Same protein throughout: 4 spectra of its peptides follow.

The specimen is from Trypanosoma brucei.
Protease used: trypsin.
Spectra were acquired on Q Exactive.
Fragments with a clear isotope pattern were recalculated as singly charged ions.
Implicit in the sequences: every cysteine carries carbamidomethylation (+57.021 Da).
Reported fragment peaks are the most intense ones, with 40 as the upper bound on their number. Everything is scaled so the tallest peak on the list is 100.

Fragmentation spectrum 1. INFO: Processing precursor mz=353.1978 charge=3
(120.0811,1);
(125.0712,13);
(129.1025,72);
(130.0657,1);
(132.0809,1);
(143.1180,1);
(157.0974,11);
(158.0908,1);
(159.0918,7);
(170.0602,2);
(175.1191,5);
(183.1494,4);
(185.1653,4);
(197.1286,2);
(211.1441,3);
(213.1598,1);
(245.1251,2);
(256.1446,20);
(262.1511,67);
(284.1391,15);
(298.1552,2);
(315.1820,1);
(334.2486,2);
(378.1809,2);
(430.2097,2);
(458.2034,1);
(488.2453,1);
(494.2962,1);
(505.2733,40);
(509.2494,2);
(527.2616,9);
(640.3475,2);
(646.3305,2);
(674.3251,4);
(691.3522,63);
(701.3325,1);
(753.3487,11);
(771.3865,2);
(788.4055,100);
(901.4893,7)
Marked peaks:
788.41  y6
129.10  a2
262.15  y2
691.35  y5
505.27  y4
256.14  int(PW-CO)
284.14  int(PW)
157.10  b2
527.26  int(PWKD)
159.09  immonium W
901.49  y7
175.12  y1
674.33  y5-NH3
185.17  int(VI-CO)
183.15  int(IP-CO)
211.14  int(IP)
245.13  y2-NH3
430.21  int(WKD)
771.39  y6-NH3
315.18  int(WK)
158.09  y1-NH3
488.25  y4-NH3
213.16  int(VI)
Candidate: GVIPWKDSR
Match probability: 99%

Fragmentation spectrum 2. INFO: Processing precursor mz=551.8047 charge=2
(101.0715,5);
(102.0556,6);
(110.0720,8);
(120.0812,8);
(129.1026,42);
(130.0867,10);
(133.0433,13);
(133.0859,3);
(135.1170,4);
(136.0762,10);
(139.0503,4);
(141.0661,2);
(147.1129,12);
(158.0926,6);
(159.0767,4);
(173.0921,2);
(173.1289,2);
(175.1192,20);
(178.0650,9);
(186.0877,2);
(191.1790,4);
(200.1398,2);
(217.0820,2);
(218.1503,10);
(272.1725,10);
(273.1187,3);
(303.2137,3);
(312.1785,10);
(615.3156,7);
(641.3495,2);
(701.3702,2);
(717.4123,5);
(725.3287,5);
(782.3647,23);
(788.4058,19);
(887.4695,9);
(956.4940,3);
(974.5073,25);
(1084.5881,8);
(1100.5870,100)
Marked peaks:
974.51  y8
175.12  y1
788.41  y6
312.18  y2
887.47  y7
110.07  immonium H
120.08  immonium F
158.09  y1-NH3
102.06  immonium E
956.49  y8-H2O
701.37  y5
Candidate: KSVSFLEHR
Match probability: 99%

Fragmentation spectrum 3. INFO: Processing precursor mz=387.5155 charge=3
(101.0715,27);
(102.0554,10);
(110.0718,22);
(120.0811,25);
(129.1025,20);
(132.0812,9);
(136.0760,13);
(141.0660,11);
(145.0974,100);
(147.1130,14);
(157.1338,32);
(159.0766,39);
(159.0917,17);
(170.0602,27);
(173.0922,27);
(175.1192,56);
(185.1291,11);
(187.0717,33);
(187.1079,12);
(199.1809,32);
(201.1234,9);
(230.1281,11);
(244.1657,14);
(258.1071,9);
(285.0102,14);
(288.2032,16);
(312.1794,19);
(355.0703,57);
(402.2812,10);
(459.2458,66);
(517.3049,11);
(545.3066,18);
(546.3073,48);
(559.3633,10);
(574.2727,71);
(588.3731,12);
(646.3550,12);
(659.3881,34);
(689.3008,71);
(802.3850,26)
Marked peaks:
145.10  a2
574.27  y4
689.30  y5
459.25  y3
175.12  y1
159.08  int(AD-CO)
187.07  int(AD)
157.13  int(AL-CO)
173.09  b2
802.39  y6
120.08  immonium F
110.07  immonium H
312.18  y2
230.13  y3 2+
185.13  int(AL)
258.11  int(ADA)
Candidate: TADALDDFHR
Match probability: 99%

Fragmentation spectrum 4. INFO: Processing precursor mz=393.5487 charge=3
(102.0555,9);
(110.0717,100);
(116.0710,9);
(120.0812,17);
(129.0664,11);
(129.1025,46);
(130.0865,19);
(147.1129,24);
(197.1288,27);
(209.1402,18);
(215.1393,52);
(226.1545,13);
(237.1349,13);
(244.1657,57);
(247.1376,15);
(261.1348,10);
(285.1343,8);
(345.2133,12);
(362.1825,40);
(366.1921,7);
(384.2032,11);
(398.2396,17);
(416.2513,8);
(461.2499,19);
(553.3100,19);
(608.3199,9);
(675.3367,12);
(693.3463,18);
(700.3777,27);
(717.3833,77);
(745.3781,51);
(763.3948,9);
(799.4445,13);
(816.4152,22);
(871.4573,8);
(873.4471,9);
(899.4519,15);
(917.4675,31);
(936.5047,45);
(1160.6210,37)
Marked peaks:
110.07  immonium H
244.17  y2
215.14  a2
745.38  b6-H2O
129.10  y1-H2O
936.50  y8
362.18  b3-H2O
917.47  b8-H2O
700.38  y6
147.11  y1
816.42  b7-H2O
461.25  b4-H2O
553.31  y5
130.09  y1-NH3
209.14  int(HV-CO)
120.08  immonium F
398.24  y4-H2O
799.44  y7
226.15  y2-H2O
237.13  int(HV)
345.21  y3
384.20  int(HVF)
608.32  b5-H2O
102.06  a1
763.39  b6
285.13  int(FH)
416.25  y4
Candidate: EIHVFHATPK
Match probability: 99%

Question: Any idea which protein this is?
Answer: Acetyl-CoA carboxylase, putative (Tb08.10K10.720, Q57YR7).